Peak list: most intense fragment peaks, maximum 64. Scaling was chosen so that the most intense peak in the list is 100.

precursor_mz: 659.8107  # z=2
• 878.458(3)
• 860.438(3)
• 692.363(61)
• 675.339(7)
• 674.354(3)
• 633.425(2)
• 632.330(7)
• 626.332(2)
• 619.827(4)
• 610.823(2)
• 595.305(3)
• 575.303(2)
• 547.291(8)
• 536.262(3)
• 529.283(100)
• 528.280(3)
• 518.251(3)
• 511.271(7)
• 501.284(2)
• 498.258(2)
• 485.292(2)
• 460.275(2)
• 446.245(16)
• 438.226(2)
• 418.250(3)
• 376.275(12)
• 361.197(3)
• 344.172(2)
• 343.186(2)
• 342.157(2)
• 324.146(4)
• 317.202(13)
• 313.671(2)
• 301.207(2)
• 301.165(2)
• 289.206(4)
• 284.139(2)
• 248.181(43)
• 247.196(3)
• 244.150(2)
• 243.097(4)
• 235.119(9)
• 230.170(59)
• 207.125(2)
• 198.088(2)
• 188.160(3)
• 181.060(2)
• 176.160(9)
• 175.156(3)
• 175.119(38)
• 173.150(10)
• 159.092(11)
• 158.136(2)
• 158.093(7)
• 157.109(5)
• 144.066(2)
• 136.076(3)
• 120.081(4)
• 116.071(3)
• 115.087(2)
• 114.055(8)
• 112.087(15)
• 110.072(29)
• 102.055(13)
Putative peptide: [+229.1629]-SET[+79.9663]PPHWR
Confidence: 99%
Lower-ranked matches: nothing close
Modified residues: a TMT 6/10/11-plex tag on the N-terminus and phosphorylation on T3 | Explained intensity: 69% | Bonds covered: 7 of 7
Ion assignments:
* 102.055 = immonium E
* 110.072 = immonium H
* 112.087 = immonium R-17
* 157.109 = y1-18
* 158.093 = y1-17
* 159.092 = immonium W
* 175.119 = y1
* 207.125 = internal PH-28
* 230.170 = intact tag
* 235.119 = internal PH
* 289.206 = a1
* 317.202 = b1
* 324.146 = internal HW
* 343.186 = y2-18
* 344.172 = y2-17
* 361.197 = y2
* 418.250 = a2
* 446.245 = b2
* 498.258 = y3
* 518.251 = internal PPHW
* 529.283 = b3-98
* 595.305 = y4
* 610.823 = precursor-98^2
* 626.332 = b4-98
* 675.339 = y5-17
* 692.363 = y5

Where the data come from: The biological material was derived from Homo sapiens. Conditions of this sample: strain: MCF-7; material: cells; mixed conditions: estrogen; estrogen plus rapamycin. For these measurements the instrument was Q Exactive.